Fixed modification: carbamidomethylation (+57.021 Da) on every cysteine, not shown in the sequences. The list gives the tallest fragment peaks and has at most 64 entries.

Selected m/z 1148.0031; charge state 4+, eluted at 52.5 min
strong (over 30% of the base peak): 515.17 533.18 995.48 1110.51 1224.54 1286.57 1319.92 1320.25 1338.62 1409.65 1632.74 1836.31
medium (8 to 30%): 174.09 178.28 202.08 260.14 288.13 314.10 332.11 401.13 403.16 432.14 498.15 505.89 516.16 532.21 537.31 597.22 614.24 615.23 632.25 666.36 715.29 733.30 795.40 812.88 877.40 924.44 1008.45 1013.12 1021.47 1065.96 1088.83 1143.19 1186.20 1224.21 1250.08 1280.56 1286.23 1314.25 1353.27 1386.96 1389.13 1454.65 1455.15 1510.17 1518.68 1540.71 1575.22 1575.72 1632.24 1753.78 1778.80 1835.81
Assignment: NSDDTVTWDEYNIQMYDRVIDFDENTALDDAEEESFRK, probability 0.99
Mods: none
Explained intensity: 82%
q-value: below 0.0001
Neutral mass: 4587.983 Da
Order not shown by the fragments: N1-S2, D9-Y11, Y16-D17, R18-I20, F22-D23, N25-T26, L28-D29, S35-K38
Assignments: 174.09 = a2; 202.08 = b2; 260.14 = int(TW-CO); 288.13 = int(TW); 314.10 = int(DDT-H2O); 332.11 = int(DDT); 403.16 = int(TWD); 432.14 = b4; 515.17 = b5-H2O; 516.16 = b5-NH3; 532.21 = int(TWDE); 533.18 = b5; 537.31 = y4; 614.24 = b6-H2O; 632.25 = b6; 666.36 = y5; 715.29 = b7-H2O; 733.30 = b7; 795.40 = y6; 812.88 = y14^2+; 877.40 = y15^2+; 924.44 = y7; 995.48 = y8; 1008.45 = y17^2+; 1065.96 = y18^2+; 1110.51 = y9; 1224.21 = y30^3+; 1224.54 = y30^3+ isotope; 1250.08 = y21^2+; 1286.23 = y31^3+; 1286.57 = y31^3+ isotope; 1319.92 = y32^3+; 1320.25 = y32^3+ isotope; 1338.62 = y11; 1389.13 = y23^2+; 1409.65 = y12; 1454.65 = y24^2+; 1455.15 = y24^2+ isotope; 1510.17 = y25-NH3^2+; 1518.68 = y25^2+; 1575.22 = y26^2+; 1575.72 = y26^2+ isotope; 1632.24 = y27^2+; 1632.74 = y27^2+ isotope; 1753.78 = y15; 1835.81 = y30^2+; 1836.31 = y30^2+ isotope

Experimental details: The study's record names Homo sapiens and Mus musculus. Recorded for this sample: genotype: JMJD5 catalytically dead mutant. Digestion protease: trypsin. Acquired on Orbitrap Fusion Lumos with HCD.